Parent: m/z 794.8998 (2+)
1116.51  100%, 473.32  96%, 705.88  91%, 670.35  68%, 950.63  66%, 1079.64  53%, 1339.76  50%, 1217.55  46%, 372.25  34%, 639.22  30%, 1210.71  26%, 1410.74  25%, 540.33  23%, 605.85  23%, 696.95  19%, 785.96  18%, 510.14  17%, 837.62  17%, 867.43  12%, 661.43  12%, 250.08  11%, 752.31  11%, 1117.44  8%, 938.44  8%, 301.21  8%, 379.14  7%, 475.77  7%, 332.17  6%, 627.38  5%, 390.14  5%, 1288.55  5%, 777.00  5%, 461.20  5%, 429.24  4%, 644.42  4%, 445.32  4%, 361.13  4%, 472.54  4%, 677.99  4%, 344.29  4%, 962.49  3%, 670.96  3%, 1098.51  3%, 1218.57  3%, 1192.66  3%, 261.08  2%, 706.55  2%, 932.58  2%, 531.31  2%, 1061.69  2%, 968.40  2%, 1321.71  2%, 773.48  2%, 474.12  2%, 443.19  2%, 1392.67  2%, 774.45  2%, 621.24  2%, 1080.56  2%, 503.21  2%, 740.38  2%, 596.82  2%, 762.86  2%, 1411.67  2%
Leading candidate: [+229.1629]-AATPGPLLEMEAC[+57.0215]
Estimated confidence: very strong
Modified residues: a TMT 6/10/11-plex tag on the N-terminus and carbamidomethylation on C13; Elemental formula: C65[13C]4H114N15[15N]O22S2; Theoretical neutral mass: 1587.7840 Da; Precursor error: +0.7 ppm; Share of listed intensity explained: 67%; Cleavages seen: 10 of 12; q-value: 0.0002; Protein match: Isoform 6 of Lymphoid enhancer-binding factor 1 (LEF1, Q9UJU2-6); Residues: 374-386; Species: Homo sapiens; Residues whose order the peaks leave open: P4-G5, P6-L7
Peak annotations: {"250.08": "y2+", "301.21": "b1+", "344.29": "a2+", "361.13": "y3-H2O+", "372.25": "b2+", "379.14": "y3+", "445.32": "a3+", "473.32": "b3+", "510.14": "y4+", "621.24": "y5-H2O+", "627.38": "b5+", "639.22": "y5+", "706.55": "b6-H2O+", "752.31": "y6+", "785.96": "prec-H2O++", "837.62": "b7+", "932.58": "b8-H2O+", "950.63": "b8+", "962.49": "y8+", "1061.69": "b9-H2O+", "1079.64": "b9+", "1080.56": "b9+ 13C", "1098.51": "y10-H2O+", "1116.51": "y10+", "1117.44": "y10+ 13C", "1192.66": "b10-H2O+", "1210.71": "b10+", "1217.55": "y11+", "1218.57": "y11+ 13C", "1288.55": "y12+", "1321.71": "b11-H2O+", "1339.76": "b11+", "1392.67": "b12-H2O+", "1410.74": "b12+", "1411.67": "b12+ 13C"}

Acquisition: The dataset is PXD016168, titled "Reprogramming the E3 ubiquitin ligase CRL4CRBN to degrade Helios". In terms of species, the sample is from Homo sapiens. Cleaved with trypsin. Fragment spectra were generated by CID and measured on Orbitrap Fusion Lumos. Fragment tolerance: 0.5 m/z.